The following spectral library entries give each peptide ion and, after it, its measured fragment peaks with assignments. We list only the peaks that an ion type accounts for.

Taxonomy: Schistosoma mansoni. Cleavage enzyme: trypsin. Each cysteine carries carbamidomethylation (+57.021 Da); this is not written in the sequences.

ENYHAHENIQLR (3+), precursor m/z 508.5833
110.07   100 Imm-H
112.09   9 Imm-R-NH3
136.08   91 Imm-Y
158.09   19 y1-NH3
175.12   96 y1
181.11   17 HA-CO internal
209.10   31 HA internal
226.08   18 b2-H2O
244.09   13 b2
264.10   14 b4-NH3^2
288.20   17 y2
301.13   16 YH internal
399.23   12 y3-NH3
416.26   32 y3
498.21   13 b8^2
526.20   14 b4-H2O
529.35   18 y4
597.24   11 b5-H2O
734.30   16 b6-H2O
755.41   8 y6-NH3
772.43   36 y6
909.49   48 y7
977.37   14 b8-H2O
980.53   25 y8
1117.59   11 y9
ID confidence: near certain

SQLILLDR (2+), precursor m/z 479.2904
84.04   15 Imm-Q-NH3
86.10   100 Imm-L/I
88.04   5 Imm-D
101.07   11 Imm-Q
112.09   6 Imm-R-NH3
175.12   65 y1
199.07   8 b2-NH3
216.10   59 b2
273.12   12 y2-NH3
290.14   7 y2
312.15   4 b3-NH3
329.18   11 b3
340.26   4 LIL internal
386.20   6 y3-NH3
403.23   10 y3
516.31   28 y4
629.40   27 y5
742.48   38 y6
853.51   4 y7-NH3
ID confidence: near certain

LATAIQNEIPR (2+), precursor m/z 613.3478
86.10   100 Imm-L/I
101.07   12 Imm-Q
102.06   9 Imm-E
157.13   13 a2
175.12   21 y1
185.13   9 b2
255.15   4 y2-NH3
268.16   6 b3-H2O
272.17   10 y2
286.18   4 b3
339.20   3 b4-H2O
385.25   4 y3
628.34   8 y5
739.38   4 y6-NH3
756.40   12 y6
869.48   9 y7
940.52   5 y8
1041.56   3 y9
ID confidence: near certain

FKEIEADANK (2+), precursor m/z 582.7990
84.04   3 Imm-E-H2O
84.08   34 Imm-K-NH3
86.10   11 Imm-L/I
87.06   2 Imm-N
88.04   1 Imm-D
101.11   2 Imm-K
102.06   4 Imm-E
120.08   16 Imm-F
129.10   100 y1-H2O
130.09   7 y1-NH3
147.11   11 y1
244.13   4 y2-NH3
261.15   10 y2
276.17   8 b2
298.10   3 EAD-H2O internal
315.17   3 y3-NH3
316.11   3 EAD internal
332.19   9 y3
372.18   2 y7-NH3^2
387.15   1 EADA internal
387.20   2 b3-H2O
405.21   7 b3
429.20   2 IEAD internal
447.22   4 y4
629.28   2 y6-H2O
647.30   7 y6
760.38   7 y7
871.41   4 y8-H2O
889.42   11 y8
1017.52   2 y9
ID confidence: near certain